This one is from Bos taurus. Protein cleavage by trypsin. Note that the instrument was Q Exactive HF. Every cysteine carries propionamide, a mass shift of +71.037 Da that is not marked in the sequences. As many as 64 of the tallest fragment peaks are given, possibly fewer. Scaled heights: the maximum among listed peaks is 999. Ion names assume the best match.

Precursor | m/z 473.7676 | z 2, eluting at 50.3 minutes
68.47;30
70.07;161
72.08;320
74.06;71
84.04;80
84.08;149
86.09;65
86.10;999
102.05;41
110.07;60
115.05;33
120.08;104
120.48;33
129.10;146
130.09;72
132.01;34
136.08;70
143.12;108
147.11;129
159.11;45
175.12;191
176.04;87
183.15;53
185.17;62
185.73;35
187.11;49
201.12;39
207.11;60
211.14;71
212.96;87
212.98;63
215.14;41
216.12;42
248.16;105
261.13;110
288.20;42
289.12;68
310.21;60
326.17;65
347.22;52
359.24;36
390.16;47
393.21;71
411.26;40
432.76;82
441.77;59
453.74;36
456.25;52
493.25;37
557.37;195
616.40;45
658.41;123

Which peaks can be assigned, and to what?
147.11: y1 +K | 248.16: y2 +T | 347.22: y3 +V | 557.37: y5 +PL | 658.41: y6 +T | 176.04: b1 +[+27.9949]-M[+15.9949] | 289.12: b2 +I | 390.16: b3 +T | 129.10: y1-H2O | 130.09: y1-NH3 | 326.17: b3-CH4SO | 261.13: a2 | 441.77: prec-CH4SO++ | 183.15: PL-CO internal | 201.12: VT internal | 211.14: PL internal | 215.14: IT internal | 310.21: PLV internal | 70.07: P immonium | 72.08: V immonium | 74.06: T immonium | 84.08: K-NH3 immonium | 86.10: L/I immonium

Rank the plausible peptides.
[+27.9949]-M[+15.9949]ITPLVTK
Match probability: 90%